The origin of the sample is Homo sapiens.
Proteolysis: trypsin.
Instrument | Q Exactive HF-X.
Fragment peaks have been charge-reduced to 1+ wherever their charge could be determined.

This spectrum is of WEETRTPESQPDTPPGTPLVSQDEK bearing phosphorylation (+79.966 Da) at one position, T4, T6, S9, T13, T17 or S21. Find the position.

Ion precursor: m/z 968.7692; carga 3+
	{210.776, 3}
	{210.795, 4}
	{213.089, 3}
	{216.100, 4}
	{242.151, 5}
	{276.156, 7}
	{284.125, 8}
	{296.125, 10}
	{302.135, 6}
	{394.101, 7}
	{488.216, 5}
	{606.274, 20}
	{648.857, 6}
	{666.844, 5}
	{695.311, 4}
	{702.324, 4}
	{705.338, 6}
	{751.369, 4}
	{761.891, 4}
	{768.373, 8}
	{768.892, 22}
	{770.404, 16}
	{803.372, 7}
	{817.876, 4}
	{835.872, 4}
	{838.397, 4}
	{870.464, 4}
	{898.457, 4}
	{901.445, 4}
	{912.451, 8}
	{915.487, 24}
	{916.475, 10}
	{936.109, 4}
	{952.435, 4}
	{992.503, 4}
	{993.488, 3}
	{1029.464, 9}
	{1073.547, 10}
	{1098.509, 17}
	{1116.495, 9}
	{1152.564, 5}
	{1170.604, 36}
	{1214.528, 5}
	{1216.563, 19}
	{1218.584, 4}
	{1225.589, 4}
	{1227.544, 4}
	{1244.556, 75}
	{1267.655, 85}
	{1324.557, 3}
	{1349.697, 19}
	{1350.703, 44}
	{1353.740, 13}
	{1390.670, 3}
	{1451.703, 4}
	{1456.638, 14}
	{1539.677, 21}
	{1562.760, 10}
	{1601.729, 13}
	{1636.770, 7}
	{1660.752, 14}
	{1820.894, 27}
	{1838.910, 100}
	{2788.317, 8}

T13 carries the modification: WEETRTPESQPDT(ph)PPGTPLVSQDEK. The signal assigned to b10 at 1244.556, b12 at 1456.638 and y15 at 1660.752 is compatible with T13 and not with S9. Agreement with y10 at 1073.547, y11 at 1170.604 and y12 at 1267.655 is found for T13 but not for T17. T13 fits b10 at 1244.556, b12 at 1456.638 and y15 at 1660.752; the alternative, T6, fails to.

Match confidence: 0.99
Fragment matches: internal PD at 213.089; internal SQ at 216.100; y2 at 276.156; internal PDT(ph) at 394.101; y5 at 606.274; b5 at 702.324; y6 at 705.338; b6 at 803.372; y8-NH3 at 898.457; y8 at 915.487; precursor-H3PO4+++ at 936.109; b8 at 1029.464; y10 at 1073.547; b9 at 1116.495; y11 at 1170.604; a10 at 1216.563; b10 at 1244.556; y12 at 1267.655; y13-H3PO4 at 1350.703; b12 at 1456.638; b13-H3PO4 at 1539.677; y15-H3PO4 at 1562.760; y15 at 1660.752